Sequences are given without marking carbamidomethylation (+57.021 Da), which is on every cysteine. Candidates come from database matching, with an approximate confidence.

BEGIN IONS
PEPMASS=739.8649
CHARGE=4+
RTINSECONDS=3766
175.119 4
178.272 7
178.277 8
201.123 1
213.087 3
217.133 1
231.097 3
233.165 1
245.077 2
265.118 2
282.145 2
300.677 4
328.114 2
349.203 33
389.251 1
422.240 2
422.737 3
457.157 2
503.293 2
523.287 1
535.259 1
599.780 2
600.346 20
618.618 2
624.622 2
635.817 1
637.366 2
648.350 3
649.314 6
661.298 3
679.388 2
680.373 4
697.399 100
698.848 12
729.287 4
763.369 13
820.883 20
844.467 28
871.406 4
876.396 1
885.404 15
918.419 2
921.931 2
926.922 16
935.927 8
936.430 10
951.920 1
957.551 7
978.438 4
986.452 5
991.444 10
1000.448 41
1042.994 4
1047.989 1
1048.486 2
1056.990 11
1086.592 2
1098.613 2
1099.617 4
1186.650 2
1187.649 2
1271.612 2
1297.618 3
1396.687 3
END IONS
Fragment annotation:
175.119 y1
213.087 internal-ET-H2O
231.097 internal-ET
245.077 internal-ED
282.145 b3
300.677 y5^2
349.203 y6^2
389.251 y3
422.240 internal-PPNL
422.737 y7^2
503.293 y4
523.287 internal-PPNLT
535.259 b10^2
599.780 b11^2
600.346 y5
649.314 b12^2
679.388 y6-H2O
680.373 y6-NH3
697.399 y6
698.848 b13^2
729.287 b7
763.369 b14^2
820.883 b15^2
844.467 y7
876.396 b16-H2O^2
885.404 b16^2
926.922 b17-H2O^2
935.927 b17^2
936.430 b17^2 iso1
957.551 y8
991.444 b18-H2O^2
1000.448 b18^2
1047.989 b19-H2O^2
1048.486 b19-NH3^2
1056.990 b19^2
1086.592 y9
1187.649 y10
1297.618 b12
1396.687 b13
Candidate peptides:
1. PPSSMNDALREVVEDETELFPPNLTR: very high, 99%
Modified residues: none
Theoretical neutral mass: 2955.4284 Da
Precursor error: +0.7 ppm
Share of listed intensity explained: 85%
Backbone bonds with an ion: 17 of 25
Protein match: DNA replication licensing factor MCM7 (MCM7, P38132)
Precursor neutral mass: 2955.430 Da
Residues the ladder does not order: P1-S3, S4-D7, A8-R10, L24-T25

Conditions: The material is from Saccharomyces cerevisiae. enzyme=trypsin. Note that the instrument was Orbitrap Fusion Lumos.